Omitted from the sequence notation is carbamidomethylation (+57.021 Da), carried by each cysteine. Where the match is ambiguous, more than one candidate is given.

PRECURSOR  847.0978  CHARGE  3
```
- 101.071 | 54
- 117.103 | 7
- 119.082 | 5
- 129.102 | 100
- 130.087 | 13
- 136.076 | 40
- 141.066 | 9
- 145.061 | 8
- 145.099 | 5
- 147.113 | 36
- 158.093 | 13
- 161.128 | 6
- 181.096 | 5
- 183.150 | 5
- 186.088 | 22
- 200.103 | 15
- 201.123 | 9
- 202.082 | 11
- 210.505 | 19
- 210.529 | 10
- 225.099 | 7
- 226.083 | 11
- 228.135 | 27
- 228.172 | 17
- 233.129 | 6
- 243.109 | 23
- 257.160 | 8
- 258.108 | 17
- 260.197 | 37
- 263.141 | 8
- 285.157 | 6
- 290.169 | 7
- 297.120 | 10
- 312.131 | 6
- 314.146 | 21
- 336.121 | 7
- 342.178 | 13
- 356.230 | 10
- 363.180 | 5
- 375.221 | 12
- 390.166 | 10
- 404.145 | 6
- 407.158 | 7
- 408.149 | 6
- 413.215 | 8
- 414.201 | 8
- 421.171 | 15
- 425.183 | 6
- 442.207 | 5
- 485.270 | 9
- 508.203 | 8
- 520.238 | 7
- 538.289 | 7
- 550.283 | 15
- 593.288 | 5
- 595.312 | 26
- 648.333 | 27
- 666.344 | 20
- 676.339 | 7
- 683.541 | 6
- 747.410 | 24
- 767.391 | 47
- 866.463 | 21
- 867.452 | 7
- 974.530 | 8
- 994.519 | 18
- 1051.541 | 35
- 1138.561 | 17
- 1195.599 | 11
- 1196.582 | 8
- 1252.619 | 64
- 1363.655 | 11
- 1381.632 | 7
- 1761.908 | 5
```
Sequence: VKQEYVVQNAQGGSGGAVTAGYDIK (prob. 99%)
Monoisotopic mass: 2538.2714 Da
Explained intensity: 80%
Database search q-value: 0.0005
Measured neutral mass: 2538.272 Da
Residues whose order the peaks leave open: V1-K2, V7-Q8, N9-Q11, G16-A17
Peak labels: y_1-18 (129.102); y_14 (1252.619); imm Q (101.071); y_7 (767.391); imm Y (136.076); y_2 (260.197); y_1 (147.113); y_11 (1051.541); b_5 (648.333); int(VQ) (228.135); y_5 (595.312); b_6 (747.410); int(QN) (243.109); int(NA) (186.088); int(QNA) (314.146); y_8 (866.463); y_6 (666.344); y_10 (994.519); b_2 (228.172); y_12 (1138.561); int(QE) (258.108); int(QEY) (421.171); int(AQ) (200.103); int(NA-28) (158.093); int(VQN) (342.178); y_1-17 (130.087); y_3 (375.221); y_15-17 (1363.655); y_13 (1195.599); int(GGS) (202.082); b_3 (356.230); b_4 (485.270); int(VT) (201.123); int(KQ) (257.160); int(VQNA) (413.215); b_8 (974.530); int(GS) (145.061); int(YV) (263.141); y_4 (538.289); int(GYD) (336.121); int(QEYV) (520.238); int(AGYD) (407.158); int(GGAV) (285.157); int(QNAQ) (442.207)

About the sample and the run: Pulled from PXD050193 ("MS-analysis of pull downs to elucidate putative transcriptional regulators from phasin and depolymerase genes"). Sample species: Cupriavidus necator H16. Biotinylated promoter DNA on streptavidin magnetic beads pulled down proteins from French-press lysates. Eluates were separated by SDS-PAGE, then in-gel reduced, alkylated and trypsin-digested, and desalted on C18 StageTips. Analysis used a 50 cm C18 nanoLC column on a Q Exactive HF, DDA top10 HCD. Sample conditions: strain: Re2058/pCB113 (derived from H16); material: promoter pull-down eluate from crude protein extract; medium: mineral salts medium with canola oil and urea; treatment: promoter DNA pull-down. Digestion enzyme: trypsin. The data come from Q Exactive HF. Fragment peaks have been charge-reduced to 1+ wherever their charge could be determined.